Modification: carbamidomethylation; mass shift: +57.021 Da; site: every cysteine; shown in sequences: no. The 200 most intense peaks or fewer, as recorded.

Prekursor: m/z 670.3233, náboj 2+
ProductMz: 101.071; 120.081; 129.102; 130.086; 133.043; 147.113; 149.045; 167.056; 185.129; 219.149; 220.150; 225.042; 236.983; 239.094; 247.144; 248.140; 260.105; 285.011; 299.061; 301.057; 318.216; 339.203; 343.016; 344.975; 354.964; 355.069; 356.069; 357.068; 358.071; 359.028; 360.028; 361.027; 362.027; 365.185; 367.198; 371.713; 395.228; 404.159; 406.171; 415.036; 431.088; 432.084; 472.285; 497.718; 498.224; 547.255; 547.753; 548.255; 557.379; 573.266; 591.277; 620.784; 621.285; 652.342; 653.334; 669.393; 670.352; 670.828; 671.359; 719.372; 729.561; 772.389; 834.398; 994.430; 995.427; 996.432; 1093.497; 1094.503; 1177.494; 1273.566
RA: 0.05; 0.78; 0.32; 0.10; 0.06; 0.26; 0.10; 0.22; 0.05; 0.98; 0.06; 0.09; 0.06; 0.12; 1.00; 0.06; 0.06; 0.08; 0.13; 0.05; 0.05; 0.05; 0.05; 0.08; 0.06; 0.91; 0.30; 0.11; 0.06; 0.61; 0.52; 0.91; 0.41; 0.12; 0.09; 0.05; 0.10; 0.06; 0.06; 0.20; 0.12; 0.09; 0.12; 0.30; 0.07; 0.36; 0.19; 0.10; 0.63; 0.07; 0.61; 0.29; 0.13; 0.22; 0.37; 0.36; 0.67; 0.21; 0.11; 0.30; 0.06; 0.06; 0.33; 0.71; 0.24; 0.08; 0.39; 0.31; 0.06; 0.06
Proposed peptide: VFVCDKPESMK (99%)
Mods: only the fixed ones; Elemental formula: C58H94N14O18S2; Calculated mass: 1338.6312 Da; Precursor error: +0.6 ppm; Share of listed intensity explained: 49%; Cleavages seen: 8 of 10; Protein: Calmin (CLMN, Q96JQ2); Species: Homo sapiens; Measured neutral mass: 1338.632 Da; Stretches of unproven order: P7-E8, S9-M10
Identified fragments: 120.081 = immonium F | 129.102 = y1-H2O | 130.086 = y1-NH3 | 133.043 = immonium C(cam) | 147.113 = y1 | 219.149 = a2 | 220.150 = a2 13C | 247.144 = b2 | 260.105 = VC internal | 318.216 = a3 | 365.185 = y3 | 404.159 = CDK internal | 497.718 = y8++ | 498.224 = y8++ 13C | 547.255 = y9++ | 547.753 = y9++ 13C | 548.255 = y9++ 13C2 | 573.266 = y5-H2O | 591.277 = y5 | 620.784 = y10++ | 621.285 = y10++ 13C | 719.372 = y6 | 834.398 = y7 | 994.430 = y8 | 995.427 = y8 13C | 996.432 = y8 13C2 | 1093.497 = y9 | 1094.503 = y9 13C

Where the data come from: The specimen is from Homo sapiens. Ejaculated human spermatozoa proteins fractionated and trypsin-digested; shotgun LC-MS/MS on Q Exactive instruments, with targeted LC-SRM and immunohistochemistry validation. Recorded for this sample: material: ejaculated spermatozoa. The protease used was trypsin. How were the ions fragmented? By HCD.